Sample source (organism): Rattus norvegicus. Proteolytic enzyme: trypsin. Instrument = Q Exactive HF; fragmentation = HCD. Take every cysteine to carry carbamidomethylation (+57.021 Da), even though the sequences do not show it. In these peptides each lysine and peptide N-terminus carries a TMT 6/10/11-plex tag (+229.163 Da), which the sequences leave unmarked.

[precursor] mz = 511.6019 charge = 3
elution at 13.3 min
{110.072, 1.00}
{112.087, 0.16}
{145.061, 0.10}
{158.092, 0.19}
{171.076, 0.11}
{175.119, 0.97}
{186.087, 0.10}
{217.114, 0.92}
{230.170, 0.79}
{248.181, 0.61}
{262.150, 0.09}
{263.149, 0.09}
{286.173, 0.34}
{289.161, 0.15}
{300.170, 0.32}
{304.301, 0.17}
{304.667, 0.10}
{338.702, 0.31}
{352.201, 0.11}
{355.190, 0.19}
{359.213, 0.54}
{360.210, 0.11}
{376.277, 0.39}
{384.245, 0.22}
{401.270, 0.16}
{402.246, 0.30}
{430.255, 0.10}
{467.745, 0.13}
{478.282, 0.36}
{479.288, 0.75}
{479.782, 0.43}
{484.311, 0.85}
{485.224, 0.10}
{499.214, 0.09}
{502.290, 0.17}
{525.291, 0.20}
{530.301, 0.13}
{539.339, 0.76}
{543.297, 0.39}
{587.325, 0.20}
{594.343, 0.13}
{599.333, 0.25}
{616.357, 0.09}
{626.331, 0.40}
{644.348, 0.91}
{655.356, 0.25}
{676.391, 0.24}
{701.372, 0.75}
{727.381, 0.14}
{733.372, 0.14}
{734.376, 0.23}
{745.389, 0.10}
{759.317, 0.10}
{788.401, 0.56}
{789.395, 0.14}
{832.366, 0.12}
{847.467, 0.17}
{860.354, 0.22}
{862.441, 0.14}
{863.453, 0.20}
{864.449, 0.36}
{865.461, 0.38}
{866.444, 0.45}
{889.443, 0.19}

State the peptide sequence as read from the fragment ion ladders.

With m/z 511.6019 and charge 3+, the precursor has a neutral mass of 1531.784 Da.

The y ladder begins at 19.018 (water plus a proton) and is read from the C-terminus:
y1 175.119: +156.101 = R
y2 289.161: +114.042 = N
y3 402.246: +113.085 = L/I
y4 530.301: +128.055 = Q
y5 587.325: +57.024 = G
y? 701.372: +114.047 = perhaps N, or G + G
y? 788.401: +87.029 = S
From the last y ion to the whole peptide (MH+): 744.39 = a gap, left open

Reading the b ions from the N-terminus, with a proton (1.007) as the start:
b1 359.213: +358.206 = E with the terminal +229.16
b3 543.297: +184.084 = maybe P + S; order not shown
b4 644.348: +101.051 = T
b5 745.389: +101.041 = T
b7 889.443: +144.054 = maybe G + S; order not shown

b 889.443 plus y 701.372 differs from the neutral mass plus two protons by 57.02 = G
b 889.443 plus y 587.325 differs from the neutral mass plus two protons by 57.03 = G

So far the sequence reads E<gap 184.084>TTSGGGQLNR, with masses in place of the unread parts. Any L could be I.

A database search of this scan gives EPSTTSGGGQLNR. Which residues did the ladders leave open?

184.084 Da is PS, whose residues add up to 184.085.
Calculated mass 1531.779 Da; observed 1531.784 Da.

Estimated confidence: secure
Annotation: 175.119 = y(1) | 289.161 = y(2) | 402.246 = y(3) | 530.301 = y(4) | 587.325 = y(5) | 701.372 = y(7) | 788.401 = y(8) | 359.213 = b(1) | 543.297 = b(3) | 644.348 = b(4) | 745.389 = b(5) | 889.443 = b(7) | 158.092 = y(1)-NH3 | 525.291 = b(3)-H2O | 626.331 = b(4)-H2O | 727.381 = b(5)-H2O | 112.087 = imm R-NH3 | 230.170 = whole tag